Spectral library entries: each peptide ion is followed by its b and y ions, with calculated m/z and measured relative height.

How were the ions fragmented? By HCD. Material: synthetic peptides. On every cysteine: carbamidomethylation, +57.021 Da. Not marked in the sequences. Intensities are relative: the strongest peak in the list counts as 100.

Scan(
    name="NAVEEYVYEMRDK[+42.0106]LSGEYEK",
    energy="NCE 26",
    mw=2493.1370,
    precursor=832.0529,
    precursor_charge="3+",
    peak_list=[(147.113,4,"y1"),(186.087,34,"b2"),(276.155,3,"y2"),(285.156,38,"b3"),(414.198,5,"b4"),(439.219,6,"y3"),(543.241,4,"b5"),(625.283,3,"y5"),(633.820,2,"y10²⁺"),(699.340,9,"y11²⁺"),(706.304,3,"b6"),(712.315,5,"y6"),(763.861,7,"y12²⁺"),(825.399,4,"y7"),(845.393,27,"y13²⁺"),(894.927,27,"y14²⁺"),(976.459,36,"y15²⁺"),(995.504,3,"y8"),(1040.980,38,"y16²⁺"),(1097.479,7,"b9"),(1105.502,100,"y17²⁺"),(1110.531,3,"y9"),(1155.036,56,"y18²⁺"),(1190.554,1,"y19²⁺"),(1689.779,1,"y13")]
)

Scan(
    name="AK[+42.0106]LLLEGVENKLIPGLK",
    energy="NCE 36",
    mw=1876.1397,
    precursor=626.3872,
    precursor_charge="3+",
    peak_list=[(147.113,17,"y1"),(242.150,72,"b2"),(260.197,11,"y2"),(317.218,9,"y3"),(355.234,24,"b3"),(414.271,100,"y4"),(468.318,2,"b4"),(527.355,12,"y5"),(555.848,1,"y10²⁺"),(584.358,7,"y11²⁺"),(640.439,6,"y6"),(648.880,6,"y12²⁺"),(705.422,8,"y13²⁺"),(761.964,6,"y14²⁺"),(768.534,2,"y7"),(882.577,5,"y8"),(1011.620,8,"y9"),(1110.688,5,"y10"),(1167.710,9,"y11"),(1296.752,7,"y12")]
)

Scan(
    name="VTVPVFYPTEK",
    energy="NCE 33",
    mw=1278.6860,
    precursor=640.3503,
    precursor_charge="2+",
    peak_list=[(147.113,5,"y1"),(201.123,29,"b2"),(276.155,7,"y2"),(377.203,4,"y3"),(397.245,1,"b4"),(474.256,97,"y4"),(490.758,49,"y8²⁺"),(540.292,2,"y9²⁺"),(637.319,28,"y5"),(784.388,71,"y6"),(883.456,28,"y7"),(980.509,100,"y8"),(1079.577,6,"y9"),(1180.625,2,"y10")]
)

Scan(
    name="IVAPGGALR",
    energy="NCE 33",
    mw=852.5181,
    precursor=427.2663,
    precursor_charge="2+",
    peak_list=[(175.119,14,"y1"),(213.160,57,"b2"),(284.197,6,"b3"),(285.672,74,"y6²⁺"),(288.203,1,"y2"),(321.190,3,"y7²⁺"),(416.262,8,"y4"),(473.283,45,"y5"),(570.336,100,"y6"),(641.373,99,"y7"),(740.441,16,"y8")]
)

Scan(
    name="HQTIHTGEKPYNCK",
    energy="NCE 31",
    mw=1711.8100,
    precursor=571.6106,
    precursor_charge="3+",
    peak_list=[(147.113,11,"y1"),(266.125,38,"b2"),(307.143,25,"y2"),(309.161,34,"b5²⁺"),(341.155,6,"y5²⁺"),(359.685,18,"b6²⁺"),(367.172,8,"b3"),(388.196,8,"b7²⁺"),(405.202,11,"y6²⁺"),(421.186,14,"y3"),(452.717,20,"b8²⁺"),(480.257,24,"b4"),(498.234,6,"y8²⁺"),(516.765,40,"b9²⁺"),(548.758,37,"y9²⁺"),(584.250,7,"y4"),(617.288,32,"y10²⁺"),(646.823,5,"b11²⁺"),(673.830,8,"y11²⁺"),(681.302,100,"y5"),(703.844,13,"b12²⁺"),(718.363,5,"b6"),(724.354,51,"y12²⁺"),(783.860,7,"b13²⁺"),(788.383,40,"y13²⁺"),(809.397,16,"y6"),(904.427,11,"b8"),(938.440,6,"y7"),(995.461,23,"y8"),(1032.522,4,"b9"),(1096.509,17,"y9"),(1233.568,5,"y10")]
)

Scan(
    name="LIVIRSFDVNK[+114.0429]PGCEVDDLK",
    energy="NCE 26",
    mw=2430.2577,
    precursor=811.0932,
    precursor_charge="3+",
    peak_list=[(147.113,11,"y1"),(227.175,13,"b2"),(260.197,13,"y2"),(326.244,3,"b3"),(375.224,3,"y3"),(516.737,36,"y9²⁺"),(595.429,6,"b5"),(637.806,9,"y10²⁺"),(694.827,6,"y11²⁺"),(700.406,42,"b11²⁺"),(718.362,5,"y6"),(801.875,11,"y13²⁺"),(935.414,11,"y8"),(944.556,16,"b8"),(1032.467,100,"y9"),(1043.625,14,"b9"),(1053.518,6,"y17²⁺"),(1086.541,11,"b18²⁺"),(1103.052,17,"y18²⁺"),(1157.668,16,"b10"),(1399.806,14,"b11")]
)

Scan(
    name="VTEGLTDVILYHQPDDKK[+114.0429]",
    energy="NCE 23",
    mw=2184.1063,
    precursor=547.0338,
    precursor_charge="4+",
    peak_list=[(201.123,12,"b2"),(261.156,3,"y1"),(358.682,2,"y5²⁺"),(387.187,2,"b4"),(419.879,3,"y9³⁺"),(457.574,12,"y10³⁺"),(491.241,8,"y7²⁺"),(500.271,8,"b5"),(504.278,2,"y3"),(562.621,3,"y13³⁺"),(572.773,43,"y8²⁺"),(601.319,3,"b6"),(619.323,1,"y15³⁺"),(629.315,100,"y9²⁺"),(642.327,2,"b17³⁺"),(662.337,5,"y16³⁺"),(671.356,1,"b12²⁺"),(685.857,74,"y10²⁺"),(696.020,6,"y17³⁺"),(716.357,41,"y5"),(735.391,13,"y11²⁺"),(792.904,14,"y12²⁺"),(815.415,21,"b8"),(843.428,11,"y13²⁺"),(844.416,6,"y6"),(928.499,10,"b9"),(981.475,2,"y7")]
)

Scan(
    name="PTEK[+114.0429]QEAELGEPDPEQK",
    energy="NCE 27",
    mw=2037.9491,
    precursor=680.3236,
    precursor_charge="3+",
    peak_list=[(147.113,3,"y1"),(199.108,4,"b2"),(275.171,6,"y2"),(328.150,3,"b3"),(349.677,2,"b5²⁺"),(357.177,29,"y6²⁺"),(414.198,6,"b6²⁺"),(449.717,13,"b7²⁺"),(450.209,5,"y8²⁺"),(501.267,69,"y4"),(506.751,4,"y9²⁺"),(514.238,26,"b8²⁺"),(570.288,5,"b4"),(570.780,12,"b9²⁺"),(571.272,8,"y10²⁺"),(599.291,8,"b10²⁺"),(616.294,4,"y5"),(663.812,7,"b11²⁺"),(698.347,8,"b5"),(713.346,100,"y6"),(827.389,10,"b6"),(842.389,10,"y7"),(856.410,1,"y14²⁺"),(898.427,12,"b7"),(899.411,79,"y8"),(971.455,2,"y16²⁺"),(1012.495,20,"y9"),(1027.469,28,"b8"),(1140.553,4,"b9"),(1141.537,9,"y10"),(1197.575,4,"b10"),(1212.574,3,"y11"),(1326.617,5,"b11")]
)

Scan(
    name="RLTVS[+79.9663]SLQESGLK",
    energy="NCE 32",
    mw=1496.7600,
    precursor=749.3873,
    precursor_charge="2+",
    peak_list=[(147.113,100,"y1"),(260.197,35,"y2"),(270.192,15,"b2"),(317.218,48,"y3"),(404.250,86,"y4"),(470.309,27,"b4"),(533.293,51,"y5"),(661.352,19,"y6"),(837.423,14,"b7"),(861.468,43,"y8"),(965.482,13,"b8"),(1028.466,15,"y9"),(1094.524,15,"b9"),(1238.578,26,"b11"),(1351.662,19,"b12")]
)